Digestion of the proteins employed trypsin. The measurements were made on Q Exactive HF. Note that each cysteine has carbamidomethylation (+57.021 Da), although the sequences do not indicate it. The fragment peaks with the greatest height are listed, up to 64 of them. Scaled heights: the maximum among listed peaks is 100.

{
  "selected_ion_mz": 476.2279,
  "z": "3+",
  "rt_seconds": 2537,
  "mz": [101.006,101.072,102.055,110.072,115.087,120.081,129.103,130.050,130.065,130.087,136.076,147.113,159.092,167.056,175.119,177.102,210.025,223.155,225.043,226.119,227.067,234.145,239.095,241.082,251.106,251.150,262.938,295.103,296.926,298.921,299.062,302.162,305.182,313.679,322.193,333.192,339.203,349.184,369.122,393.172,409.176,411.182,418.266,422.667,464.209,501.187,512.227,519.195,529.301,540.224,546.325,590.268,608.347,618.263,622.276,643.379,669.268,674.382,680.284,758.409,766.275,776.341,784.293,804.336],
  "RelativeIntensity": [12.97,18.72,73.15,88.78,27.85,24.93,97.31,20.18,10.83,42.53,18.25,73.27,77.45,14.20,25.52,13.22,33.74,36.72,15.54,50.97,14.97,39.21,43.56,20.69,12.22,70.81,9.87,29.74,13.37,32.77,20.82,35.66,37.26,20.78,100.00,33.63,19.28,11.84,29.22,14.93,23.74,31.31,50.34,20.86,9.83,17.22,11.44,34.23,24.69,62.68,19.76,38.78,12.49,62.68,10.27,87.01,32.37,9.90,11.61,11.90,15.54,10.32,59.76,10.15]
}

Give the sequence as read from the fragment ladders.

For precursor m/z 476.2279 and charge 3+: neutral mass 1425.662 Da.

y ladder, starting at 19.018 for water plus a proton, read from the C-terminus:
y1 147.113: +128.095 = K
y2 234.145: +87.032 = S
y3 305.182: +71.037 = A
y4 418.266: +113.084 = L/I
y5 546.325: +128.059 = Q
y6 643.379: +97.054 = P
y7 758.409: +115.030 = D
Step from the final y ion to the whole peptide (MH+): 668.26 = residues left unassigned

Series: b; read from: N-terminus; start: a proton (1.007):
b2 251.150: +250.143 = a gap consistent with H + L/I
b3 411.182: +160.032 = C(+57.02)
b4 540.224: +129.042 = E
b5 669.268: +129.044 = E
b6 784.293: +115.025 = D

Combined: (250.143 Da)CEEDPQLASK. These steps give only the mass of each gap. L is written for L/I.

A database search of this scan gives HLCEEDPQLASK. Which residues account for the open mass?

250.143 Da is HL, whose residues add up to 250.143.
Total: 1425.656 Da calculated, 1425.662 Da from the precursor.

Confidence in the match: 0.99
Identified fragments: 101.072 is imm Q | 102.055 is imm E | 110.072 is imm H | 129.103 is y1-H2O | 130.087 is y1-NH3 | 147.113 is y1 | 223.155 is a2 | 226.119 is int(PQ) | 234.145 is y2 | 251.150 is b2 | 305.182 is y3 | 313.679 is y6-NH3++ | 322.193 is y6++ | 339.203 is int(PQL) | 393.172 is b3-H2O | 411.182 is b3 | 418.266 is y4 | 512.227 is a4 | 529.301 is y5-NH3 | 540.224 is b4 | 546.325 is y5 | 643.379 is y6 | 669.268 is b5 | 758.409 is y7 | 784.293 is b6